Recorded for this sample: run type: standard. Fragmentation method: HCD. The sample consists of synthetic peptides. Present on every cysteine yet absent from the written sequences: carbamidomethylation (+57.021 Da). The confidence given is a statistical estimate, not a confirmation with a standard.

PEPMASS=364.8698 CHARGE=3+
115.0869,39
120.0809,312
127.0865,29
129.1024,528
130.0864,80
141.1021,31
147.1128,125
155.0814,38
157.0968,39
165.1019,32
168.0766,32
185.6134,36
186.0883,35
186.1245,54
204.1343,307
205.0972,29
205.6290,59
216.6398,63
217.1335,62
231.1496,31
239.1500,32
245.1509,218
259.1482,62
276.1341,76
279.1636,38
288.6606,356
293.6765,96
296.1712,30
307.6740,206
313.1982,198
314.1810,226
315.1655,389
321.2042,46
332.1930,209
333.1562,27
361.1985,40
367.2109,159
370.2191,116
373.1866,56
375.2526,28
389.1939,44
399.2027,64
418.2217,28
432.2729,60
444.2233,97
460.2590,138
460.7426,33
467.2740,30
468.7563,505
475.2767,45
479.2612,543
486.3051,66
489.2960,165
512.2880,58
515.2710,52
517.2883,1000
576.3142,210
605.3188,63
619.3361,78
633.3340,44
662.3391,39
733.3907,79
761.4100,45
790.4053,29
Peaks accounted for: y1 +K = 147.1128, y2 +G = 204.1343, y3 +Q = 332.1930, y4 +F = 479.2612, y5 +P = 576.3142, y5++ = 288.6606, y6 +G = 633.3340, y8++ +RF = 468.7563, b2 +GV = 157.0968, b3 +R = 313.1982, b5 +FG = 517.2883, b5++ = 259.1482, b6++ +P = 307.6740, b7 +F = 761.4100, y1-NH3 = 130.0864, y2-H2O = 186.1245, y3-H2O = 314.1810, y3-NH3 = 315.1655, b3-NH3 = 296.1712, a2 = 129.1024, a5 = 489.2960, GP-CO internal = 127.0865, GP internal = 155.0814, QG internal = 186.0883, FG internal = 205.0972, FQ internal = 276.1341, FQG internal = 333.1562, RFG internal = 361.1985, PFQ internal = 373.1866, imm. F = 120.0809
What it could be: {"GVRFGPFQGK": "99%"}
Modifications: none | Theoretical neutral mass: 1091.5876 Da | Cleavages seen: 8 of 9 | Observed mass: 1091.588 Da | Residues whose order the peaks leave open: G1-V2